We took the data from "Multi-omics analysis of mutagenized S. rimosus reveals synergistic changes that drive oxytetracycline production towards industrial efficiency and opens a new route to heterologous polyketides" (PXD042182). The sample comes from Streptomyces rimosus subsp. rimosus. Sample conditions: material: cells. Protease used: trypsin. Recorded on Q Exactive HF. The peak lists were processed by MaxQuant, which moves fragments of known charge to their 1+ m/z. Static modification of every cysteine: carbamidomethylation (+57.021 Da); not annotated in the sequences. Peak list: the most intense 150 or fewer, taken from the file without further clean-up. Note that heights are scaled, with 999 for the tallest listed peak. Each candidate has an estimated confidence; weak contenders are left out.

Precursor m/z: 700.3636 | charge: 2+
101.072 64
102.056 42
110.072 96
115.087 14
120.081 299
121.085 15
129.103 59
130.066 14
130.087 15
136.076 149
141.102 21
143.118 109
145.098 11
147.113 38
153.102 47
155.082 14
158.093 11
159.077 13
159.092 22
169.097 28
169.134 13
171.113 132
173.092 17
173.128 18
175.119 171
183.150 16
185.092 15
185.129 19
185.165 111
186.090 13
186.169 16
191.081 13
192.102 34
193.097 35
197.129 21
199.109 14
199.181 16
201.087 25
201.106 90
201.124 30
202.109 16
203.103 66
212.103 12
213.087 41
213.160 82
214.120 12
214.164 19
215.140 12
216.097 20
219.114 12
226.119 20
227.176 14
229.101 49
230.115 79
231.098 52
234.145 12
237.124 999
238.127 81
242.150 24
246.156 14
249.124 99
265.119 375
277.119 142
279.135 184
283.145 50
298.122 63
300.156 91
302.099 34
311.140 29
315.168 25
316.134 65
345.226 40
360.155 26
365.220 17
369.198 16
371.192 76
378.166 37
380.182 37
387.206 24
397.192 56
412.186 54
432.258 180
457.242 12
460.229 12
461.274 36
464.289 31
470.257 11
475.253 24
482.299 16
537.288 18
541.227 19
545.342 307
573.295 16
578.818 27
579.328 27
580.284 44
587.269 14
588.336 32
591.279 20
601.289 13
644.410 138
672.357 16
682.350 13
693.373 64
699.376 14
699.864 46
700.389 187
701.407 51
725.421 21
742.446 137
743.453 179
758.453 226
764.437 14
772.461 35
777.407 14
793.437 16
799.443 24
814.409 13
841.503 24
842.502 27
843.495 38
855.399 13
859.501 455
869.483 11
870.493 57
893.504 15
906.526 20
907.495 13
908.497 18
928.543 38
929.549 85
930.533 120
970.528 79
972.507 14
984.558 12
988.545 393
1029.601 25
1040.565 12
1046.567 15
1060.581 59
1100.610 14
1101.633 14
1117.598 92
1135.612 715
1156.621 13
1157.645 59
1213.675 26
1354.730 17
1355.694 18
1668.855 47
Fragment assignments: 175.119 y1 | 345.226 y3 | 432.258 y4 | 545.342 y5 | 644.410 y6 | 758.453 y7 | 859.501 y8 | 988.545 y9 | 1135.612 y10 | 265.119 b2 | 412.186 b3 | 541.227 b4 | 158.093 y1-NH3 | 970.528 y9-H2O | 1117.598 y10-H2O | 237.124 a2 | 143.118 AV-CO internal | 159.077 SA internal | 171.113 AV internal | 173.128 LS-CO internal | 185.165 VL-CO internal | 201.124 LS internal | 203.103 ET-CO internal | 213.087 ET-H2O internal | 213.160 VL internal | 214.120 NV internal | 216.097 TN internal | 231.098 ET internal | 249.124 FE-CO internal | 277.119 FE internal | 283.145 YF-CO internal | 311.140 YF internal | 315.168 TNV internal | 360.155 FET-H2O internal | 378.166 FET internal | 102.056 immonium E | 120.081 immonium F | 136.076 immonium Y | 121.085 immonium F iso1 | 186.169 VL-CO internal iso1 | 214.164 VL internal iso1 | 238.127 a2 iso1
Possible sequences:
#1 TYFETNVLSAVR (very strong)
Modifications: none; Elemental formula: C63H98N16O20; Calculated mass: 1398.7143 Da; Mass error: -1.2 ppm; Share of listed intensity explained: 61%; Bonds covered: 9 of 11; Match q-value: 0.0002; Protein: 3-oxoacyl-[acyl-carrier-protein] reductase FabG (fabG15, A0ABY3ZCI7); Species: Streptomyces rimosus; Precursor neutral mass: 1398.713 Da